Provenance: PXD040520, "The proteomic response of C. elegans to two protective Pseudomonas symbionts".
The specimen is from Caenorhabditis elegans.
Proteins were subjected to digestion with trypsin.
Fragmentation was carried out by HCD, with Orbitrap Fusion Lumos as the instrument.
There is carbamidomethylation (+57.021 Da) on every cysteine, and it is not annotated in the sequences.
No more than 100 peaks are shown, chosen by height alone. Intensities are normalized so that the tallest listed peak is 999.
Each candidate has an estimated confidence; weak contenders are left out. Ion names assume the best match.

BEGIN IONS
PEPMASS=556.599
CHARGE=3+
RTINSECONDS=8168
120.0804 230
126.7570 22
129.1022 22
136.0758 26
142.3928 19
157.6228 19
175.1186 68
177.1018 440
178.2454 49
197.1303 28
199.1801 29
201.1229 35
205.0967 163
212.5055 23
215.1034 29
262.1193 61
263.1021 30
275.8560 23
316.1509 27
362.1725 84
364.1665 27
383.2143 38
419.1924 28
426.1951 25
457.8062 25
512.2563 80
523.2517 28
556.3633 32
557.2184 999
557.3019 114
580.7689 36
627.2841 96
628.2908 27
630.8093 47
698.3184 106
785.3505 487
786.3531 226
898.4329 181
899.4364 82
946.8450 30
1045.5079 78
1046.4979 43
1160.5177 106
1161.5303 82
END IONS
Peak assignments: 175.12 y(1) +R, 383.21 y(3) +AH, 512.26 y(4) +E, 627.28 y(5) +D, 698.32 y(6) +A, 785.35 y(7) +S, 898.43 y(8) +I, 1045.51 y(9) +F, 523.25 y(9)^2, 1160.52 y(10) +D, 580.77 y(10)^2, 205.10 b(2) +GF, 262.12 b(3) +G, 177.10 a(2), 201.12 internal IS, 215.10 internal VD, 263.10 internal DF, 362.17 internal FVD, 419.19 internal GFVD, 120.08 imm. F, 628.29 y(5) isotope, 786.35 y(7) isotope, 899.44 y(8) isotope, 1161.53 y(10) isotope
Best hit: GFGFVDFISADEAHR
Match probability: 99%
Modifications: none
Calculated mass: 1666.7740 Da
Intensity explained: 63%
Backbone bonds with an ion: 11 of 14
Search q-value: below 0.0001
Organism: Caenorhabditis elegans
Observed mass: 1666.775 Da
Order not shown by the fragments: G1-F2, F4-V5, A13-H14